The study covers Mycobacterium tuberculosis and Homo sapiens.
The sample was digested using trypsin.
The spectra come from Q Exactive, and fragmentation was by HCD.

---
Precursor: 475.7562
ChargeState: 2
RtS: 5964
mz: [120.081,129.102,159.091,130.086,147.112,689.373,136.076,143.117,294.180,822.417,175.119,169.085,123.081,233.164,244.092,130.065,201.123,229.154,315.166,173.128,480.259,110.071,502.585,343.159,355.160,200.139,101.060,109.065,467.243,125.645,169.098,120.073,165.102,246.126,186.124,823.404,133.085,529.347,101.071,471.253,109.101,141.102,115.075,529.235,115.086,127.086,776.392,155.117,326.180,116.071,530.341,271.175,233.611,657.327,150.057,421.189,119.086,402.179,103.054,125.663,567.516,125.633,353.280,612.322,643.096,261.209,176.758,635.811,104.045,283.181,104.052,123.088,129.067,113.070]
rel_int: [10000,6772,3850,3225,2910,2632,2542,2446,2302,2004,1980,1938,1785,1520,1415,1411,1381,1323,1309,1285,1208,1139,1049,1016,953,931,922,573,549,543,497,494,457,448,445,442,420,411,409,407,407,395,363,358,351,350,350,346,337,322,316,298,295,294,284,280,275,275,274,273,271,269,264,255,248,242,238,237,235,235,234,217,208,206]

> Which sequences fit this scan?
- KGADVWFK [high]

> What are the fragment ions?
120.081 = Imm-F, 129.102 = y1-H2O, 130.086 = y1-NH3, 147.112 = y1, 159.091 = Imm-W, 169.098 = b2-NH3, 186.124 = b2, 244.092 = int GAD, 294.180 = y2, 343.159 = int GADV, 355.160 = b4-NH3, 467.243 = precursor-NH3^2, 471.253 = b5, 480.259 = y3, 657.327 = b6, 822.417 = y7